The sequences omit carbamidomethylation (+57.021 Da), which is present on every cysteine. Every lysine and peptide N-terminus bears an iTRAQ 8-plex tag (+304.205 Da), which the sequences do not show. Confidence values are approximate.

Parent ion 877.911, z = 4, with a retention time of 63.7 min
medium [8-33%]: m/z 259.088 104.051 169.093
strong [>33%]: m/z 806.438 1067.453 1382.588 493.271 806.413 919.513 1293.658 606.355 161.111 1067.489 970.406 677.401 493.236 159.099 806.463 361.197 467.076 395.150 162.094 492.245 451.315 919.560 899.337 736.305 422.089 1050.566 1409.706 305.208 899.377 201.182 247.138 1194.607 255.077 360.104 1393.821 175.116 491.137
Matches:
1) MGIAELMEDDVQFVMLGSGNPAYEDWMR, probability 0.90
Modifications: only the fixed ones; Share of listed intensity explained: 43%; Measured neutral mass: 3507.615 Da; Order not fixed by the main ion series: M1-G2, E8-L16, G17-N20, E24-D25, W26-M27
Labelled peaks: 175.116 is y_1, 492.245 is y_3, 736.305 is y_5, 899.377 is y_6, 970.406 is y_7, 1067.453 is y_8, 1382.588 is y_12, 493.271 is b_2, 606.355 is b_3, 677.401 is b_4, 806.438 is b_5, 919.513 is b_6, 1050.566 is b_7, 360.104 is internal-EDD, 104.051 is imm M

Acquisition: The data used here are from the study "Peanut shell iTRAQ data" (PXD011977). In terms of species, the sample is from Arachis hypogaea. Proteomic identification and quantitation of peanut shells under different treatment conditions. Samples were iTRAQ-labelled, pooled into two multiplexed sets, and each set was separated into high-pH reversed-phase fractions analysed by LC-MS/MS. Sample details: run type: fraction series; material: shell; extract: high-pH reversed-phase peptide fraction; itraq channels: mixed treatment conditions. The protease used was trypsin. What were the spectra measured on? TripleTOF 5600.